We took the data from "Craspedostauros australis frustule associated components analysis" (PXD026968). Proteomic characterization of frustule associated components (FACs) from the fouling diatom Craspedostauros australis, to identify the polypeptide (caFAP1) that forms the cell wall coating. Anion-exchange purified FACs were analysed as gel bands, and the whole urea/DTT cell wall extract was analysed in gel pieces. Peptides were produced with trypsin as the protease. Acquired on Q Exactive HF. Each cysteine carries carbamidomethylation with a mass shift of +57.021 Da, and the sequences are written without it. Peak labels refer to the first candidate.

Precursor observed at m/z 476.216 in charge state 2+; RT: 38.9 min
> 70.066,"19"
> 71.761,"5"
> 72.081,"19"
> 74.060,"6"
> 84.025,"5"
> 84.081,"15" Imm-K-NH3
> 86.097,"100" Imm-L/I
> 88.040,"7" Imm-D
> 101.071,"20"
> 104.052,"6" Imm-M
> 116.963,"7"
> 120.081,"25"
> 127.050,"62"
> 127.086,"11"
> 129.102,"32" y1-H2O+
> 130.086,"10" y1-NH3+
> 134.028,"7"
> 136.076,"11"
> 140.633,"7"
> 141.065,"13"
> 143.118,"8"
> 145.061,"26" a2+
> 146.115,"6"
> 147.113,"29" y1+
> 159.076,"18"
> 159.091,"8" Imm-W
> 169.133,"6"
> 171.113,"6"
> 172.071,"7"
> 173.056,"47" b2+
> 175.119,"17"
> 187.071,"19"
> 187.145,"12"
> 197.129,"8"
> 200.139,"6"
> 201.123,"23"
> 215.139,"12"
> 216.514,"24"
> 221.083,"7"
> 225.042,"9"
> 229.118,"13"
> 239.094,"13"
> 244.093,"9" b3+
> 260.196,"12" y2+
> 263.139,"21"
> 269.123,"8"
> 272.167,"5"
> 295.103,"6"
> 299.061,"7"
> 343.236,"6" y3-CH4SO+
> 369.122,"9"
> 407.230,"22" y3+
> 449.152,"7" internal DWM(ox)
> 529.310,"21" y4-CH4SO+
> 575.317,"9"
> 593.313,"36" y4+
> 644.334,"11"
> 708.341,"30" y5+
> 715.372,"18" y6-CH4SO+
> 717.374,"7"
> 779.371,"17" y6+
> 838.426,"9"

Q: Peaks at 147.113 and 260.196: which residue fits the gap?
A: Here the gap is 113.083, a match for leucine or isoleucine (L/I) with its residue mass of 113.084.

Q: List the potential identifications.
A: GDADWM(ox)LK (firm)

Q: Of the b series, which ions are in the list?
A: b2 and b3.

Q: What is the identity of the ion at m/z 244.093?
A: Ion: b3+. m/z: 244.093. Corresponds to the first 3 residues (GDA), charge 1+.

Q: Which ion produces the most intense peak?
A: The ion Imm-L/I accounts for m/z 86.097: the immonium ion of leucine or isoleucine.

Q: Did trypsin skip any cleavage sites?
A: No missed cleavages.